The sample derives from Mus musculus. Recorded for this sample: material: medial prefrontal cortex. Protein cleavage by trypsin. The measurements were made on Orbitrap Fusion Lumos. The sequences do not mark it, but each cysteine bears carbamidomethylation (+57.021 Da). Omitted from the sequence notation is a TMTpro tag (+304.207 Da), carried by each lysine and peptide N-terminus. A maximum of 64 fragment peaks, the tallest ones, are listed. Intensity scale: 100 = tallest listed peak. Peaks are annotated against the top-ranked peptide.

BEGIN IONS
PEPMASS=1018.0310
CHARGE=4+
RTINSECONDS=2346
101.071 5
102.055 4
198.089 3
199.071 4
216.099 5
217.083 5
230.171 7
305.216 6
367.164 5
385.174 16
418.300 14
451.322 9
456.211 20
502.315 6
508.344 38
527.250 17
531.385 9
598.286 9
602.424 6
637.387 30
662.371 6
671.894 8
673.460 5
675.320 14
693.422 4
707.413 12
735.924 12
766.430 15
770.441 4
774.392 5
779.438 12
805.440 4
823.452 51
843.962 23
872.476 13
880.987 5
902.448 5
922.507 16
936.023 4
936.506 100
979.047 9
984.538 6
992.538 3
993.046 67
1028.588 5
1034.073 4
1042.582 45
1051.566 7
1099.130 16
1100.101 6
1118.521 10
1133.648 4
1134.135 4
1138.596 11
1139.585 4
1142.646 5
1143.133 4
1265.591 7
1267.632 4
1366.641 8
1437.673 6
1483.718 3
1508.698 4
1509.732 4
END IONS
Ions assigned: 451.322 = y1+ +K, 508.344 = y2+ +G, 637.387 = y3+ +E, 766.430 = y4+ +E, 823.452 = y5+ +G, 1051.566 = y7+ +DL, 1138.596 = y8+ +S, 1267.632 = y9+ +E, 1483.718 = y11+ +SE, 418.300 = b1+ +L, 531.385 = b2+ +I, 602.424 = b3+ +A, 673.460 = b4+ +A, 502.315 = b7++ +SSR, 671.894 = b10++ +PNQ, 707.413 = b11++ +A, 735.924 = b12++ +G, 779.438 = b13++ +S, 843.962 = b14++ +E, 872.476 = b15++ +G, 936.506 = b16++ +Q, 993.046 = b17++ +L, 1042.582 = b18++ +V, 1099.130 = b19++ +L, 1142.646 = b20++ +S, 805.440 = y5-H2O+, 770.441 = b13-H2O++, 984.538 = b17-NH3++, 1034.073 = b18-NH3++, 198.089 = int. SQ-H2O, 199.071 = int. SE-H2O, 216.099 = int. SQ, 217.083 = int. SE, 101.071 = Imm-Q, 102.055 = Imm-E, 305.216 = cleaved tag
Ranking:
- LIAASSRPNQAGSEGQLVLSSSQSEESDLGEEGK 0.99
Modifications: only the fixed ones
Precursor error: +5.0 ppm
Intensity explained: 73%
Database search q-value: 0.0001
Protein: DCC-interacting protein 13-alpha (Appl1, Q8K3H0)
Organism: Mus musculus
Measured neutral mass: 4068.095 Da
Order not shown by the fragments: S5-R7, P8-Q10, S21-Q23, S24-E25, D28-L29